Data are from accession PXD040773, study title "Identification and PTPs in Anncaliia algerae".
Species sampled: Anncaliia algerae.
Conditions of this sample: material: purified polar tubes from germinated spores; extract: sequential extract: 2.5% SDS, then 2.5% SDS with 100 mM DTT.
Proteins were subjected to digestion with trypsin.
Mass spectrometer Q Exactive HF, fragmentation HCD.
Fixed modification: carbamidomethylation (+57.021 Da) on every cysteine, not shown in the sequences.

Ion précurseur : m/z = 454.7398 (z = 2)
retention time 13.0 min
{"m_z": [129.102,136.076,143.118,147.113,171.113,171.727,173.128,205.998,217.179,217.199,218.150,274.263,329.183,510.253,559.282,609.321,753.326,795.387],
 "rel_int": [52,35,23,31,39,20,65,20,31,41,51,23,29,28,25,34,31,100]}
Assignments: 147.11 = y(1) +K; 218.15 = y(2) +A; 510.25 = y(4) +YE; 609.32 = y(5) +V; 795.39 = y(7) +GE; 171.11 = b(2) +IG; 129.10 = y(1)-H2O; 329.18 = y(3)-H2O; 143.12 = a(2); 136.08 = immonium Y
Likeliest peptide: IGEVYEAK, probability 99%
Mods: none
Elemental formula: C41H65N9O14
Backbone bonds with an ion: 6 of 7
From protein: inorganic diphosphatase (H312_00354, A0A059F5S9)
Position in protein: 128-135
Residues whose order the peaks leave open: Y5-E6